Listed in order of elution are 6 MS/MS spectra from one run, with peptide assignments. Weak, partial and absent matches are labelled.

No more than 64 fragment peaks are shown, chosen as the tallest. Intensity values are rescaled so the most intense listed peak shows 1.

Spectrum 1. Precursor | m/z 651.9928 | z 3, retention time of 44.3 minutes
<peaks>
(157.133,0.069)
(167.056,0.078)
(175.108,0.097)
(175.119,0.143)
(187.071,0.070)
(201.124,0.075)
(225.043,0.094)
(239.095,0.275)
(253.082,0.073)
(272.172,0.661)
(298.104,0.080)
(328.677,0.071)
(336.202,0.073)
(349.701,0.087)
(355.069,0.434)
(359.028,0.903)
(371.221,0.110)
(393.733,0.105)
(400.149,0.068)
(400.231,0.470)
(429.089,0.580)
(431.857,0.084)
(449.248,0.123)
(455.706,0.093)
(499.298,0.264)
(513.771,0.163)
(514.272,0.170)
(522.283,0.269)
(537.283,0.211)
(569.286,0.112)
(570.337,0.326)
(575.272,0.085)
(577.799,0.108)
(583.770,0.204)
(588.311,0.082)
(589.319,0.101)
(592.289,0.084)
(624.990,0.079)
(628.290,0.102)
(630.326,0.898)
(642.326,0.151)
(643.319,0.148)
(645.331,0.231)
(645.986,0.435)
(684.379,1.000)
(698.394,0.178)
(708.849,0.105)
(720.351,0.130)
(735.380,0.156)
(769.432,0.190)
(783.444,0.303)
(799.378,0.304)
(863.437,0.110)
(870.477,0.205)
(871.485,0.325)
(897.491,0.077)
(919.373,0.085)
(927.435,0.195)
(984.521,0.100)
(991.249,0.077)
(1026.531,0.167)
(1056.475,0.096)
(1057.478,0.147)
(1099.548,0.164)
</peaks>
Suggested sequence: ASVLMVPAQMAHQ(deam)ERER - 0.25 or LAQEGLQTSNAFM(ox)GASRR picked at isotope +1 - 0.10
Neutral mass: 1952.957 Da
Explained peaks (first sequence):
<peaks>
(157.133,0.069) (n/a)
(167.056,0.078) (n/a)
(175.108,0.097) (n/a)
(175.119,0.143) (y1)
(187.071,0.070) (n/a)
(201.124,0.075) (n/a)
(225.043,0.094) (n/a)
(239.095,0.275) (n/a)
(253.082,0.073) (n/a)
(272.172,0.661) (n/a)
(298.104,0.080) (n/a)
(328.677,0.071) (n/a)
(336.202,0.073) (n/a)
(349.701,0.087) (n/a)
(355.069,0.434) (n/a)
(359.028,0.903) (n/a)
(371.221,0.110) (n/a)
(393.733,0.105) (n/a)
(400.149,0.068) (n/a)
(400.231,0.470) (n/a)
(429.089,0.580) (n/a)
(431.857,0.084) (n/a)
(449.248,0.123) (n/a)
(455.706,0.093) (n/a)
(499.298,0.264) (n/a)
(513.771,0.163) (n/a)
(514.272,0.170) (n/a)
(522.283,0.269) (n/a)
(537.283,0.211) (n/a)
(569.286,0.112) (n/a)
(570.337,0.326) (n/a)
(575.272,0.085) (n/a)
(577.799,0.108) (n/a)
(583.770,0.204) (n/a)
(588.311,0.082) (n/a)
(589.319,0.101) (n/a)
(592.289,0.084) (n/a)
(624.990,0.079) (n/a)
(628.290,0.102) (n/a)
(630.326,0.898) (n/a)
(642.326,0.151) (n/a)
(643.319,0.148) (n/a)
(645.331,0.231) (n/a)
(645.986,0.435) (parent-H2O 3+)
(684.379,1.000) (n/a)
(698.394,0.178) (b7)
(708.849,0.105) (n/a)
(720.351,0.130) (n/a)
(735.380,0.156) (n/a)
(769.432,0.190) (b8)
(783.444,0.303) (n/a)
(799.378,0.304) (n/a)
(863.437,0.110) (n/a)
(870.477,0.205) (n/a)
(871.485,0.325) (n/a)
(897.491,0.077) (b9)
(919.373,0.085) (n/a)
(927.435,0.195) (n/a)
(984.521,0.100) (n/a)
(991.249,0.077) (n/a)
(1026.531,0.167) (n/a)
(1056.475,0.096) (n/a)
(1057.478,0.147) (y8)
(1099.548,0.164) (n/a)
</peaks>

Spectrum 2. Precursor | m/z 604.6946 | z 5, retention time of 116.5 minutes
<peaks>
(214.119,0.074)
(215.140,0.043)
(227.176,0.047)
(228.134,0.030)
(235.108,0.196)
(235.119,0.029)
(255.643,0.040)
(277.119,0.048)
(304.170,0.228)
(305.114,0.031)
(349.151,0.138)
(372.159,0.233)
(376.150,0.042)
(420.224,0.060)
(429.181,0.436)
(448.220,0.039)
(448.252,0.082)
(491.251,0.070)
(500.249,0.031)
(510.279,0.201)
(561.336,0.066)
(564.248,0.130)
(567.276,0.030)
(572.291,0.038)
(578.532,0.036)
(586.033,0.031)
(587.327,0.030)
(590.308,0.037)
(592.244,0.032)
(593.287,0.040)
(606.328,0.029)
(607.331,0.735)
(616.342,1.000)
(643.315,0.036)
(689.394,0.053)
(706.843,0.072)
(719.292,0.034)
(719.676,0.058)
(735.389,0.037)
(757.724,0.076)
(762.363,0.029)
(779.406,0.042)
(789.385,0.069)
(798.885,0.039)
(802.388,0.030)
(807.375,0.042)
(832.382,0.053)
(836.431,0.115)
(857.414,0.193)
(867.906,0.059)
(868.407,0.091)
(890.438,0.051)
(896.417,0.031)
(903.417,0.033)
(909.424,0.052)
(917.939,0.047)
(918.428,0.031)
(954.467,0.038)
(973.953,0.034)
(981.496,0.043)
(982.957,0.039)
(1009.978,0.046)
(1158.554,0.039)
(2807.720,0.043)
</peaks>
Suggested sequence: YANVGFPIHSYINEPHNNNTQPPTHR picked at isotope +2 - 0.90
Neutral mass: 3018.437 Da (M+2 peak); Residues the ladder does not order: Y1-A2, G5-F6, P7-H9, S10-E14, P15-N19, P23-R26
Explained peaks:
<peaks>
(214.119,0.074) (n/a)
(215.140,0.043) (n/a)
(227.176,0.047) (n/a)
(228.134,0.030) (n/a)
(235.108,0.196) (b2)
(235.119,0.029) (n/a)
(255.643,0.040) (y4 2+)
(277.119,0.048) (n/a)
(304.170,0.228) (y5 2+)
(305.114,0.031) (n/a)
(349.151,0.138) (b3)
(372.159,0.233) (n/a)
(376.150,0.042) (n/a)
(420.224,0.060) (a4)
(429.181,0.436) (n/a)
(448.220,0.039) (b4)
(448.252,0.082) (n/a)
(491.251,0.070) (b9-H2O 2+)
(500.249,0.031) (n/a)
(510.279,0.201) (y4)
(561.336,0.066) (n/a)
(564.248,0.130) (n/a)
(567.276,0.030) (n/a)
(572.291,0.038) (n/a)
(578.532,0.036) (n/a)
(586.033,0.031) (n/a)
(587.327,0.030) (n/a)
(590.308,0.037) (y5-NH3)
(592.244,0.032) (n/a)
(593.287,0.040) (n/a)
(606.328,0.029) (n/a)
(607.331,0.735) (y5)
(616.342,1.000) (n/a)
(643.315,0.036) (n/a)
(689.394,0.053) (n/a)
(706.843,0.072) (y12 2+)
(719.292,0.034) (n/a)
(719.676,0.058) (n/a)
(735.389,0.037) (y6)
(757.724,0.076) (n/a)
(762.363,0.029) (y13-H2O 2+)
(779.406,0.042) (n/a)
(789.385,0.069) (y20 3+)
(798.885,0.039) (n/a)
(802.388,0.030) (n/a)
(807.375,0.042) (n/a)
(832.382,0.053) (n/a)
(836.431,0.115) (y7)
(857.414,0.193) (y22 3+)
(867.906,0.059) (n/a)
(868.407,0.091) (n/a)
(890.438,0.051) (y23 3+)
(896.417,0.031) (n/a)
(903.417,0.033) (n/a)
(909.424,0.052) (n/a)
(917.939,0.047) (n/a)
(918.428,0.031) (n/a)
(954.467,0.038) (n/a)
(973.953,0.034) (n/a)
(981.496,0.043) (b9-H2O)
(982.957,0.039) (n/a)
(1009.978,0.046) (y17 2+)
(1158.554,0.039) (n/a)
(2807.720,0.043) (n/a)
</peaks>

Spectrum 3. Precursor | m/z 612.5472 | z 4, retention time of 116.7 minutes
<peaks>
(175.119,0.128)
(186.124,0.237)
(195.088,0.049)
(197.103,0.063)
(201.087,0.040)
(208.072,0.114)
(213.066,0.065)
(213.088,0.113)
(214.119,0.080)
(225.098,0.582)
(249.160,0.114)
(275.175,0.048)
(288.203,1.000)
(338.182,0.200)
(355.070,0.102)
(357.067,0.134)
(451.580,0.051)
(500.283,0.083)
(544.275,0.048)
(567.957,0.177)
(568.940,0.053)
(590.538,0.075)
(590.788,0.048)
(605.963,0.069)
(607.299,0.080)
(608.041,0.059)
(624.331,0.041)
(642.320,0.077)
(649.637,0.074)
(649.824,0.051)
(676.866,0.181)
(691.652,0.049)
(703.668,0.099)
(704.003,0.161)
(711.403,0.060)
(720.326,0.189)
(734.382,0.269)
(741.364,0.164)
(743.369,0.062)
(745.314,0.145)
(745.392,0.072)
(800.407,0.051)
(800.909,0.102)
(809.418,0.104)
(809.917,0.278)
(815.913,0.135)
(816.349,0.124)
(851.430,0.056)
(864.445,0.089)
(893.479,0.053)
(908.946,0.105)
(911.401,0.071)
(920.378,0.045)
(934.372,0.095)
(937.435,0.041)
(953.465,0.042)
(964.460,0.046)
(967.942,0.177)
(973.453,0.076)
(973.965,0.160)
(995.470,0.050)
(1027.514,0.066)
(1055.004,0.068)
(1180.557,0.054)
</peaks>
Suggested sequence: SHLYEDAYDKLRPDNEPDLR picked at isotope +1 - 0.99
Neutral mass: 2446.160 Da (M+1 peak); Residues the ladder does not order: Y4-E5, K10-D14, N15-E16, P17-D18
Explained peaks:
<peaks>
(175.119,0.128) (y1)
(186.124,0.237) (n/a)
(195.088,0.049) (n/a)
(197.103,0.063) (a2)
(201.087,0.040) (n/a)
(208.072,0.114) (n/a)
(213.066,0.065) (n/a)
(213.088,0.113) (PD internal)
(214.119,0.080) (n/a)
(225.098,0.582) (b2)
(249.160,0.114) (n/a)
(275.175,0.048) (n/a)
(288.203,1.000) (y2)
(338.182,0.200) (b3)
(355.070,0.102) (n/a)
(357.067,0.134) (n/a)
(451.580,0.051) (y11 3+)
(500.283,0.083) (y4)
(544.275,0.048) (y13 3+)
(567.957,0.177) (y14 3+)
(568.940,0.053) (n/a)
(590.538,0.075) (y19 4+)
(590.788,0.048) (y19 4+ iso1)
(605.963,0.069) (n/a)
(607.299,0.080) (n/a)
(608.041,0.059) (parent-NH3 4+)
(624.331,0.041) (n/a)
(642.320,0.077) (n/a)
(649.637,0.074) (b16 3+)
(649.824,0.051) (n/a)
(676.866,0.181) (y11 2+)
(691.652,0.049) (n/a)
(703.668,0.099) (y17 3+)
(704.003,0.161) (y17 3+ iso1)
(711.403,0.060) (n/a)
(720.326,0.189) (b18 3+)
(734.382,0.269) (y12 2+)
(741.364,0.164) (y18 3+)
(743.369,0.062) (y6)
(745.314,0.145) (b6)
(745.392,0.072) (n/a)
(800.407,0.051) (n/a)
(800.909,0.102) (n/a)
(809.418,0.104) (n/a)
(809.917,0.278) (n/a)
(815.913,0.135) (y13 2+)
(816.349,0.124) (b7)
(851.430,0.056) (y14 2+)
(864.445,0.089) (n/a)
(893.479,0.053) (n/a)
(908.946,0.105) (y15 2+)
(911.401,0.071) (n/a)
(920.378,0.045) (n/a)
(934.372,0.095) (n/a)
(937.435,0.041) (y8-H2O)
(953.465,0.042) (n/a)
(964.460,0.046) (y16-H2O 2+)
(967.942,0.177) (n/a)
(973.453,0.076) (n/a)
(973.965,0.160) (n/a)
(995.470,0.050) (n/a)
(1027.514,0.066) (n/a)
(1055.004,0.068) (y17 2+)
(1180.557,0.054) (n/a)
</peaks>

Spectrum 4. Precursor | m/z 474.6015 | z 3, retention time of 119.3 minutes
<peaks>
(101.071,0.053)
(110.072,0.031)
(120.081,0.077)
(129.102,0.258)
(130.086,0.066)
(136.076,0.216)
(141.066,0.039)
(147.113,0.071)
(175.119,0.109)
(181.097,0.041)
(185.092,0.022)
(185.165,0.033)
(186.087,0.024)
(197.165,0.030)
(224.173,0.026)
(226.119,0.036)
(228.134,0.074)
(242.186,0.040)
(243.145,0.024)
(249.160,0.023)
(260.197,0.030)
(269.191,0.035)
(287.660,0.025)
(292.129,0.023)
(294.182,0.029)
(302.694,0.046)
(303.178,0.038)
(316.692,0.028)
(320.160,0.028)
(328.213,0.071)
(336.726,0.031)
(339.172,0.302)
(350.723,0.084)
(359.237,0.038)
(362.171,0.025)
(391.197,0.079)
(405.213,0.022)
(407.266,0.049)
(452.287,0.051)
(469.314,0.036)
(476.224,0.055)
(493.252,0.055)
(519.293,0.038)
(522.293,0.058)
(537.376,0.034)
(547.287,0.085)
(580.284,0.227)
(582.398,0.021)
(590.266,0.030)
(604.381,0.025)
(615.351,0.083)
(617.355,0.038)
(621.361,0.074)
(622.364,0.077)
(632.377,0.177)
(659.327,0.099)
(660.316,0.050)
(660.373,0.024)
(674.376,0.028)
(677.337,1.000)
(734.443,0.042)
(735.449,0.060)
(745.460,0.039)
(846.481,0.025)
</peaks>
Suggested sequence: IKVQYLPSW(kyn)QR - 0.90
Neutral mass: 1420.783 Da; Residues the ladder does not order: I1-K2, V3-Q4
Explained peaks:
<peaks>
(101.071,0.053) (Q immonium)
(110.072,0.031) (n/a)
(120.081,0.077) (n/a)
(129.102,0.258) (n/a)
(130.086,0.066) (n/a)
(136.076,0.216) (Y immonium)
(141.066,0.039) (n/a)
(147.113,0.071) (n/a)
(175.119,0.109) (y1)
(181.097,0.041) (n/a)
(185.092,0.022) (PS internal)
(185.165,0.033) (n/a)
(186.087,0.024) (n/a)
(197.165,0.030) (n/a)
(224.173,0.026) (b2-H2O)
(226.119,0.036) (n/a)
(228.134,0.074) (VQ internal)
(242.186,0.040) (b2)
(243.145,0.024) (n/a)
(249.160,0.023) (n/a)
(260.197,0.030) (n/a)
(269.191,0.035) (n/a)
(287.660,0.025) (n/a)
(292.129,0.023) (QY internal)
(294.182,0.029) (n/a)
(302.694,0.046) (n/a)
(303.178,0.038) (y2)
(316.692,0.028) (b5 2+)
(320.160,0.028) (n/a)
(328.213,0.071) (n/a)
(336.726,0.031) (n/a)
(339.172,0.302) (y5 2+)
(350.723,0.084) (n/a)
(359.237,0.038) (n/a)
(362.171,0.025) (n/a)
(391.197,0.079) (VQY internal)
(405.213,0.022) (QYL internal)
(407.266,0.049) (n/a)
(452.287,0.051) (b4-NH3)
(469.314,0.036) (b4)
(476.224,0.055) (y3-NH3)
(493.252,0.055) (y3)
(519.293,0.038) (KVQY internal)
(522.293,0.058) (n/a)
(537.376,0.034) (n/a)
(547.287,0.085) (n/a)
(580.284,0.227) (y4)
(582.398,0.021) (n/a)
(590.266,0.030) (n/a)
(604.381,0.025) (a5)
(615.351,0.083) (b5-NH3)
(617.355,0.038) (n/a)
(621.361,0.074) (n/a)
(622.364,0.077) (n/a)
(632.377,0.177) (b5)
(659.327,0.099) (y5-H2O)
(660.316,0.050) (y5-NH3)
(660.373,0.024) (n/a)
(674.376,0.028) (n/a)
(677.337,1.000) (y5)
(734.443,0.042) (n/a)
(735.449,0.060) (n/a)
(745.460,0.039) (b6)
(846.481,0.025) (n/a)
</peaks>

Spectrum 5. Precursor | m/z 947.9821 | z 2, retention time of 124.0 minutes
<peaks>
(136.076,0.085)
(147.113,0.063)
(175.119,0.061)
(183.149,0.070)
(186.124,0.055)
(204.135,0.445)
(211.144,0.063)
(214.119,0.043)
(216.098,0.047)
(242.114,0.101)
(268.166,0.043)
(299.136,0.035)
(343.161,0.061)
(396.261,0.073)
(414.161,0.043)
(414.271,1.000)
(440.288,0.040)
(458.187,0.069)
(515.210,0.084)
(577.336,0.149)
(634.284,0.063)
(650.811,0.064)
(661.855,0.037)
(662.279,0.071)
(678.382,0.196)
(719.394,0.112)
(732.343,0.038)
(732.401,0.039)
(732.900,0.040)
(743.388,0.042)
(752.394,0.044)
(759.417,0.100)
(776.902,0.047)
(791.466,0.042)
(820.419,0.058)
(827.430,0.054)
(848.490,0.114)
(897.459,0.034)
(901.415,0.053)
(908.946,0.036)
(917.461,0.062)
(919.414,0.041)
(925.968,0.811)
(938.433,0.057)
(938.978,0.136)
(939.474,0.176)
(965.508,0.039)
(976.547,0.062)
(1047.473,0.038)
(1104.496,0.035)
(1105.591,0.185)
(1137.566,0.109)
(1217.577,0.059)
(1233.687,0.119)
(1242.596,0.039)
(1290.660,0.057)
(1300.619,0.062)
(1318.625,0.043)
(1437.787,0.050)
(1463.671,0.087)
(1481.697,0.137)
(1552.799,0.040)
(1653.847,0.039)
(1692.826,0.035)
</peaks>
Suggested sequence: (+26)-TNTDGFKEQGITYPIGK - 0.40
Neutral mass: 1893.950 Da
Explained peaks:
<peaks>
(136.076,0.085) (Y immonium)
(147.113,0.063) (y1)
(175.119,0.061) (n/a)
(183.149,0.070) (PI-CO internal)
(186.124,0.055) (y2-H2O)
(204.135,0.445) (y2)
(211.144,0.063) (PI internal)
(214.119,0.043) (a2)
(216.098,0.047) (NT internal)
(242.114,0.101) (b2)
(268.166,0.043) (PIG internal)
(299.136,0.035) (n/a)
(343.161,0.061) (b3)
(396.261,0.073) (y4-H2O)
(414.161,0.043) (n/a)
(414.271,1.000) (y4)
(440.288,0.040) (n/a)
(458.187,0.069) (b4)
(515.210,0.084) (b5)
(577.336,0.149) (y5)
(634.284,0.063) (a6)
(650.811,0.064) (b12-H2O 2+)
(661.855,0.037) (n/a)
(662.279,0.071) (b6)
(678.382,0.196) (y6)
(719.394,0.112) (y13 2+)
(732.343,0.038) (b13-H2O 2+)
(732.401,0.039) (n/a)
(732.900,0.040) (n/a)
(743.388,0.042) (n/a)
(752.394,0.044) (n/a)
(759.417,0.100) (n/a)
(776.902,0.047) (y14 2+)
(791.466,0.042) (y7)
(820.419,0.058) (n/a)
(827.430,0.054) (y15 2+)
(848.490,0.114) (y8)
(897.459,0.034) (n/a)
(901.415,0.053) (b8-H2O)
(908.946,0.036) (n/a)
(917.461,0.062) (n/a)
(919.414,0.041) (b8)
(925.968,0.811) (n/a)
(938.433,0.057) (n/a)
(938.978,0.136) (parent-H2O 2+)
(939.474,0.176) (parent-NH3 2+)
(965.508,0.039) (n/a)
(976.547,0.062) (y9)
(1047.473,0.038) (b9)
(1104.496,0.035) (b10)
(1105.591,0.185) (y10)
(1137.566,0.109) (n/a)
(1217.577,0.059) (b11)
(1233.687,0.119) (y11)
(1242.596,0.039) (n/a)
(1290.660,0.057) (n/a)
(1300.619,0.062) (b12-H2O)
(1318.625,0.043) (b12)
(1437.787,0.050) (y13)
(1463.671,0.087) (b13-H2O)
(1481.697,0.137) (b13)
(1552.799,0.040) (y14)
(1653.847,0.039) (y15)
(1692.826,0.035) (n/a)
</peaks>

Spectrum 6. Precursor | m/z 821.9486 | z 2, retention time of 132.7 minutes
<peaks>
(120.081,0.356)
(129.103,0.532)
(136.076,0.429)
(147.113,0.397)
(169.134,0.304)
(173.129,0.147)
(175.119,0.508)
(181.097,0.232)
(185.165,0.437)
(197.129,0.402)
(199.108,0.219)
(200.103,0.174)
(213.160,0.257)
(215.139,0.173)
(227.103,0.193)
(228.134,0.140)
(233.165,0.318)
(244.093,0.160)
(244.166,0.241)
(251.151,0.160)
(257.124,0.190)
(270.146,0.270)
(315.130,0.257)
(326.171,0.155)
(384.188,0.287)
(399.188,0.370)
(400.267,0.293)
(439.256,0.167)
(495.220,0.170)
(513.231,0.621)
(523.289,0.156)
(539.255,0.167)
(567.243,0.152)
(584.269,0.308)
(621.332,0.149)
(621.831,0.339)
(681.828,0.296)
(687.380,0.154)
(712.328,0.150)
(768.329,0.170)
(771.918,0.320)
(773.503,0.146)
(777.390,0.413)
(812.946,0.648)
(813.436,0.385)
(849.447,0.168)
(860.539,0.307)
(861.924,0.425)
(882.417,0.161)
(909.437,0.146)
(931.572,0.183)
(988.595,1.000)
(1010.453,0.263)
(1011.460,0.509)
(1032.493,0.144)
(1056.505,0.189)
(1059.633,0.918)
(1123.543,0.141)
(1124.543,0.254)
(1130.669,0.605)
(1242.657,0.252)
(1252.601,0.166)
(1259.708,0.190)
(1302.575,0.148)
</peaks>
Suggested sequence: (ac)-VGANEAAGASFLIRPK - 0.80
Neutral mass: 1641.883 Da
Explained peaks:
<peaks>
(120.081,0.356) (F immonium)
(129.103,0.532) (y1-H2O)
(136.076,0.429) (n/a)
(147.113,0.397) (y1)
(169.134,0.304) (n/a)
(173.129,0.147) (n/a)
(175.119,0.508) (n/a)
(181.097,0.232) (b2-H2O)
(185.165,0.437) (n/a)
(197.129,0.402) (n/a)
(199.108,0.219) (b2)
(200.103,0.174) (AAG internal)
(213.160,0.257) (n/a)
(215.139,0.173) (n/a)
(227.103,0.193) (n/a)
(228.134,0.140) (n/a)
(233.165,0.318) (n/a)
(244.093,0.160) (NE internal)
(244.166,0.241) (y2)
(251.151,0.160) (n/a)
(257.124,0.190) (n/a)
(270.146,0.270) (b3)
(315.130,0.257) (ANE internal)
(326.171,0.155) (n/a)
(384.188,0.287) (b4)
(399.188,0.370) (n/a)
(400.267,0.293) (y3)
(439.256,0.167) (n/a)
(495.220,0.170) (b5-H2O)
(513.231,0.621) (b5)
(523.289,0.156) (n/a)
(539.255,0.167) (n/a)
(567.243,0.152) (b6-NH3)
(584.269,0.308) (b6)
(621.332,0.149) (n/a)
(621.831,0.339) (n/a)
(681.828,0.296) (n/a)
(687.380,0.154) (y13 2+)
(712.328,0.150) (b8)
(768.329,0.170) (n/a)
(771.918,0.320) (n/a)
(773.503,0.146) (y6)
(777.390,0.413) (n/a)
(812.946,0.648) (parent-H2O 2+)
(813.436,0.385) (parent-NH3 2+)
(849.447,0.168) (n/a)
(860.539,0.307) (y7)
(861.924,0.425) (n/a)
(882.417,0.161) (n/a)
(909.437,0.146) (n/a)
(931.572,0.183) (y8)
(988.595,1.000) (y9)
(1010.453,0.263) (n/a)
(1011.460,0.509) (n/a)
(1032.493,0.144) (n/a)
(1056.505,0.189) (n/a)
(1059.633,0.918) (y10)
(1123.543,0.141) (n/a)
(1124.543,0.254) (n/a)
(1130.669,0.605) (y11)
(1242.657,0.252) (n/a)
(1252.601,0.166) (n/a)
(1259.708,0.190) (y12)
(1302.575,0.148) (n/a)
</peaks>

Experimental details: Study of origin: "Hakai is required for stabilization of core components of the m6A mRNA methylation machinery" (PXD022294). The specimen is from Drosophila melanogaster. Experimental condition: strain: S2R+; material: cells; genotype: control knockdown (lacZ dsRNA). The digesting enzyme was trypsin. Instrument: Q Exactive Plus, HCD.